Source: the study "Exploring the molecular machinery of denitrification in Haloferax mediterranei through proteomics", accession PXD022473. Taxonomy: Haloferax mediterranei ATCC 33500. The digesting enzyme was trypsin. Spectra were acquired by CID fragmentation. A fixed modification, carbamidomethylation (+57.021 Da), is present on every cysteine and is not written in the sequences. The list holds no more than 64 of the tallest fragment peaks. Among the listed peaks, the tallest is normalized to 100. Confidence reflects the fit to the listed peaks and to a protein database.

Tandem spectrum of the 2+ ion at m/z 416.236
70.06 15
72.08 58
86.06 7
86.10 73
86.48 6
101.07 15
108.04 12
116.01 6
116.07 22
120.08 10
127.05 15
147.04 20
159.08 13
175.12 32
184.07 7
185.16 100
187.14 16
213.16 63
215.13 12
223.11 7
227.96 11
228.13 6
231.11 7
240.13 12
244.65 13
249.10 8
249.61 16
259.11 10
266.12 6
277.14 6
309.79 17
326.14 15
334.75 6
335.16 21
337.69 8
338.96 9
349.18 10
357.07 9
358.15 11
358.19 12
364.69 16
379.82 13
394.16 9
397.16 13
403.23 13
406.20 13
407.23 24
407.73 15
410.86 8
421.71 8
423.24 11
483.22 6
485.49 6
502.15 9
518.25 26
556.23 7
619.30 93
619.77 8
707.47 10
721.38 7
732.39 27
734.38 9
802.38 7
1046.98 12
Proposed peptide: VLTDIDR (strong, 90%)
Modifications: none; Formula: C35H62N10O13; Precursor neutral mass: 830.457 Da; Order taken from the database: I5-D6
Annotation:
ion	m/z
immonium V	72.08
immonium L/I	86.10
y1	175.12
a2	185.16
b2	213.16
y6-NH3++	358.19
y3	403.23
parent-H2O++	407.23
parent-NH3++	407.73
y4	518.25
y5	619.30
y6	732.39